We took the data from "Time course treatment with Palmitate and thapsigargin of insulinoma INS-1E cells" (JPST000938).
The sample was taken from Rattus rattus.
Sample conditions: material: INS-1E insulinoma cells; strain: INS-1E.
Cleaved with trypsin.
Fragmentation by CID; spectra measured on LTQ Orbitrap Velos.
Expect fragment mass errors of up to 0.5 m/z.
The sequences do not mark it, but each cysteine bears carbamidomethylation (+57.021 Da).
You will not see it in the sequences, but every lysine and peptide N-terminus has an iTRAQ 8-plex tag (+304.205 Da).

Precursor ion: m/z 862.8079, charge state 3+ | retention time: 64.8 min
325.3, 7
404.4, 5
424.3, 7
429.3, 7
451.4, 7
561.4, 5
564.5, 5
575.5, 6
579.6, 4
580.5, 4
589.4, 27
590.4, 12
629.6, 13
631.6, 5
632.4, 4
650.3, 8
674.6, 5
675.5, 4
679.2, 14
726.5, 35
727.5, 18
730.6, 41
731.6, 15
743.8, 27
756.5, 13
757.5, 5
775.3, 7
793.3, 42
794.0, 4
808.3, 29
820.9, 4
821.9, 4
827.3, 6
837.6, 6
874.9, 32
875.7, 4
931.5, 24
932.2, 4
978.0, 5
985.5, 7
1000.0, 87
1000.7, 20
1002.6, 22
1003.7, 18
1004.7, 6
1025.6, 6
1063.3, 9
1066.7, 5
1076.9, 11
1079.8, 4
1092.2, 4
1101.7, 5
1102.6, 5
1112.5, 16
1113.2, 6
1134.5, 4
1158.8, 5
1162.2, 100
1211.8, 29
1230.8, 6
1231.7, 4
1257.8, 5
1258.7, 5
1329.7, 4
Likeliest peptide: VQVVPESDVVEVYLHPGAVVF
Chance of being right: 0.99
PTMs: only the fixed ones
Monoisotopic mass: 2585.4048 Da
Mass error: -1.1 ppm
Intensity explained: 59%
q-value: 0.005
Order not shown by the fragments: Q2-V3, P5-D8, P16-G17, V19-F21
Annotated peaks:
y6	589.4
y7	726.5
y9	1002.6
y10	1101.7
y11	1230.8
y12	1329.7
y20++	1092.2
b1	404.4
b3	631.6
b4	730.6
b8	1158.8
b9	1257.8
b9++	629.6
b10++	679.2
b11++	743.8
b12++	793.3
b13++	874.9
b14++	931.5
b15++	1000.0
b17++	1076.9
b18++	1112.5
b7-H2O	1025.6
y6 isotope	590.4
y7 isotope	727.5
b4 isotope	731.6
y9 isotope	1003.7
y11 isotope	1231.7
b9 isotope	1258.7